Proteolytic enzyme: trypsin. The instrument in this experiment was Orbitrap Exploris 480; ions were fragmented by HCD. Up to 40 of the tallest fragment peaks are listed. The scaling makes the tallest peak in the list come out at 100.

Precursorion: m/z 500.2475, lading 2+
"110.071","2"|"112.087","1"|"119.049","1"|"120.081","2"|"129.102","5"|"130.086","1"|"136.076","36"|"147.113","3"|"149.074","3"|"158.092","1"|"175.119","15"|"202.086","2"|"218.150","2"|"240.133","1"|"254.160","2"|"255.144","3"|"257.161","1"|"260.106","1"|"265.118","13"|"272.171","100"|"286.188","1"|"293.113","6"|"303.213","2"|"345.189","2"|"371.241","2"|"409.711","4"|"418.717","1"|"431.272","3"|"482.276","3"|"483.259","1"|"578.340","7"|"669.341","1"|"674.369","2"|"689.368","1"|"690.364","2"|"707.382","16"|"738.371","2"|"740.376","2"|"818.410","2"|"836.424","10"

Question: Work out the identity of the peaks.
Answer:
175.119 → y1
303.213 → y2
431.272 → y3
578.340 → y4
707.382 → y5
836.424 → y6
418.717 → y6++
293.113 → b2
158.092 → y1-NH3
286.188 → y2-NH3
689.368 → y5-H2O
345.189 → y5-H2O++
818.410 → y6-H2O
409.711 → y6-H2O++
265.118 → a2
257.161 → int. QK
112.087 → imm(R-NH3)
120.081 → imm(F)
136.076 → imm(Y)

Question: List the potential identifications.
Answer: YEEFQKR - 99%